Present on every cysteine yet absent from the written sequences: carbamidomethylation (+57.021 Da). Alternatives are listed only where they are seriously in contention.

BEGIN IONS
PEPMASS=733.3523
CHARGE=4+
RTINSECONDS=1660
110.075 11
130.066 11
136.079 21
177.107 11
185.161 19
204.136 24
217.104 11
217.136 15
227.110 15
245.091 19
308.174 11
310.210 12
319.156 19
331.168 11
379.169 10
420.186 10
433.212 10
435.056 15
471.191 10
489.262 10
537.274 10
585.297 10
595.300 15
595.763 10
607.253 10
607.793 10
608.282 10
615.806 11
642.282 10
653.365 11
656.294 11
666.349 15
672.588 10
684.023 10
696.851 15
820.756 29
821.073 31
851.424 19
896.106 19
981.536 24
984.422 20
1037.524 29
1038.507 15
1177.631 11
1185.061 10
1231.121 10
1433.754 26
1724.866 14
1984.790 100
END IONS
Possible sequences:
  M(ox)PPEPGEQSPIHQIQHAWNAAYIDGK - 0.90
Formula: C130H192N36O40S; Intensity explained: 33%; Bonds covered: 9 of 25; Neutral mass: 2929.380 Da; Order not fixed by the main ion series: M1-P2, P3-E4, P5-H16, N19-A20, Y22-I23, G25-K26
Fragment ions:
Y immonium 136.079
y2 204.136
a2 217.104
b2 245.091
y3 319.156
int NAAY 420.186
b4 471.191
y5 595.300
b6-H2O 607.253
b16 3+ 608.282
y6 666.349
y22 3+ 820.756
y8 851.424
y24 3+ 896.106
y9 1037.524

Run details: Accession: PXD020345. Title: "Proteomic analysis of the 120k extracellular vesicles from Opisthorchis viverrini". Sample species: Opisthorchis viverrini. The study characterises the proteome of purified 120k extracellular vesicles secreted by adult Opisthorchis viverrini liver flukes. The vesicles were split by sequential extraction into surface peptides released by trypsin shaving, intravesicular cargo proteins and membrane proteins. Cargo and membrane proteins were each run on a gel and cut into five slices. Conditions of this sample: material: 120k extracellular vesicles from adult worm excretory/secretory products; medium: RPMI 1640 with 1% glucose; fraction: gel slice 2. Enzymatic digestion was performed using trypsin. The experiment used TripleTOF 6600 as its mass spectrometer.